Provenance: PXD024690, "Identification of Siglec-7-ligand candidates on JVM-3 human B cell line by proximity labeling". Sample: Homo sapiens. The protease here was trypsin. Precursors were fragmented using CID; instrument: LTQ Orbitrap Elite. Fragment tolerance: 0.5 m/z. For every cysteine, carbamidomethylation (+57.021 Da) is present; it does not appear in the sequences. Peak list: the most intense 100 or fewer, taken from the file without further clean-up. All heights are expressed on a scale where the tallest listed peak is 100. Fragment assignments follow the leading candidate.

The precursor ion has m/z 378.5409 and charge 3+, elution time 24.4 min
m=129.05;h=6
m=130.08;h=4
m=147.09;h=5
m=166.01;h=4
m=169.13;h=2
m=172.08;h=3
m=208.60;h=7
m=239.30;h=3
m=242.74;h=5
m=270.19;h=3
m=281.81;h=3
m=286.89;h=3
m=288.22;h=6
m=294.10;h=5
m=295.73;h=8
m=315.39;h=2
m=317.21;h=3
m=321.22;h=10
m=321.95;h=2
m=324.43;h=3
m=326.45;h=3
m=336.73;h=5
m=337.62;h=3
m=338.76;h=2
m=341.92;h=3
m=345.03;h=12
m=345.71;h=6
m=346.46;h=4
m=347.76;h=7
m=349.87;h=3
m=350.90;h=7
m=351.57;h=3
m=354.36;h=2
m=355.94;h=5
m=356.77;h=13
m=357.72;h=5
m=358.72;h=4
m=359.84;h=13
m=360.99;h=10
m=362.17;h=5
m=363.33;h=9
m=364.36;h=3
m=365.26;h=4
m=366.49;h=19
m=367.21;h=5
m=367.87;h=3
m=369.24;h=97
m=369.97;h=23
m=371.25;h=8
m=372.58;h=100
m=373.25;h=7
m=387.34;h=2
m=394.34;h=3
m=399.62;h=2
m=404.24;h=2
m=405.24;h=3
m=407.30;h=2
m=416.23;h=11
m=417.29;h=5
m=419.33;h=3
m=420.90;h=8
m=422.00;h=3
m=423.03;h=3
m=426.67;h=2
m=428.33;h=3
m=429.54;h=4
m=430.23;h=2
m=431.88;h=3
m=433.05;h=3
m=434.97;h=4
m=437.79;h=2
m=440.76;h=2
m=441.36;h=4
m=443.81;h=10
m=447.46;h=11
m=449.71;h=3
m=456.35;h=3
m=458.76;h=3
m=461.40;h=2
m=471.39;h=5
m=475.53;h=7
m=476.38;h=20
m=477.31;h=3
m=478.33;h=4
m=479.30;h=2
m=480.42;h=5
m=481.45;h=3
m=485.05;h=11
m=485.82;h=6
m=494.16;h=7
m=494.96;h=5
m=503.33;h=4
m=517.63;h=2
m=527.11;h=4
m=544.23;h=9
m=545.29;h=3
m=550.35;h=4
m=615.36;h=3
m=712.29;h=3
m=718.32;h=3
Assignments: 147.09 [y1], 416.23 [y4], 544.23 [y6], 615.36 [y7], 356.77 [y8++], 420.90 [y9++], 485.05 [y10++], 166.01 [b1], 294.10 [b2], 295.73 [b5++], 718.32 [b7], 359.84 [b7++], 443.81 [b9++], 372.58 [precursor-H2O+++], 545.29 [y6 isotope]
Possible sequences:
1. (fo)-HQKPAGAPATK (confidence 85%)
Molecular formula: C49H80N16O15 | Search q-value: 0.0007 | Source protein: Signal recognition particle subunit SRP72 (SRP72, O76094) | Position in protein: 646-656 | Neutral mass: 1132.601 Da | Stretches of unproven order: G6-A7, P8-A9